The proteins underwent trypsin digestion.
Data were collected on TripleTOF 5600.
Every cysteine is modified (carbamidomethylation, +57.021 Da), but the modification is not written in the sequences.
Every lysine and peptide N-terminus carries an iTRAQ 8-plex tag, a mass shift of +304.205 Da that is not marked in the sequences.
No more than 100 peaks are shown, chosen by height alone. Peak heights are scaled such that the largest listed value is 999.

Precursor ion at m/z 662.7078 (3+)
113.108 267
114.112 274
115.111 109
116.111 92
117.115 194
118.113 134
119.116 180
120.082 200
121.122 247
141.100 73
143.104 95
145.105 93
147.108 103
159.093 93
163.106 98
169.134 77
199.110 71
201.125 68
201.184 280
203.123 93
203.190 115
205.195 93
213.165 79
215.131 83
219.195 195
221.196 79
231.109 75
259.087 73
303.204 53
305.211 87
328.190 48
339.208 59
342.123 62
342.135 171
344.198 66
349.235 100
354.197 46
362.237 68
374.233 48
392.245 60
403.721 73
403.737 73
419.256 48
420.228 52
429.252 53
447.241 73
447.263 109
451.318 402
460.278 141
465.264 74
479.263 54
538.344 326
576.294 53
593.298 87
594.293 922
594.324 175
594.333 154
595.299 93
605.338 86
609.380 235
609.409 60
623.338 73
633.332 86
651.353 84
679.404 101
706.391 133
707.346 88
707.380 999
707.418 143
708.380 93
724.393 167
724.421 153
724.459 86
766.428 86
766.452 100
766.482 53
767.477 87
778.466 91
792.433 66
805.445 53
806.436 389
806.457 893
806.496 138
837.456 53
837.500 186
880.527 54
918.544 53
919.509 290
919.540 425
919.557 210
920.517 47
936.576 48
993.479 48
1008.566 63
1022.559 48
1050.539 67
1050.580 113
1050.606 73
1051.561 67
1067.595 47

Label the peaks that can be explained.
[(113.108, "reporter ion"), (114.112, "reporter ion"), (115.111, "reporter ion"), (116.111, "reporter ion"), (117.115, "reporter ion"), (118.113, "reporter ion"), (119.116, "reporter ion"), (121.122, "reporter ion"), (305.211, "intact tag"), (344.198, "int VLM"), (354.197, "y4-NH3(2+)"), (392.245, "b1"), (419.256, "y5(2+)"), (451.318, "y1"), (460.278, "y6-NH3(2+)"), (538.344, "y2"), (576.294, "b3-H2O"), (594.293, "b3"), (595.299, "b3 13C"), (609.380, "y3"), (706.391, "y4-H2O"), (707.380, "b4"), (708.380, "b4 13C"), (724.421, "y4"), (778.466, "a5"), (806.457, "b5"), (837.500, "y5"), (918.544, "y6-H2O"), (919.540, "b6"), (936.576, "y6"), (1050.580, "b7"), (1067.595, "y7")]

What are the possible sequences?
SSDIVLMVLDASK
P(correct): 0.99

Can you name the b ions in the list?
b1, b3, b4, b5, b6 and b7.

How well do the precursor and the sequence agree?
The theoretical m/z is 662.7182, which gives an error of -15.7 ppm.

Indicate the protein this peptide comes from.
Developmentally-regulated G-protein (Ahy_B09g095789, A0A444XHH6), residues 139 to 151; number of other genes with the same peptide: 1.

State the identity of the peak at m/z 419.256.
It is y5(2+) at m/z 419.256: the last 5 residues (LDASK), charge 2+.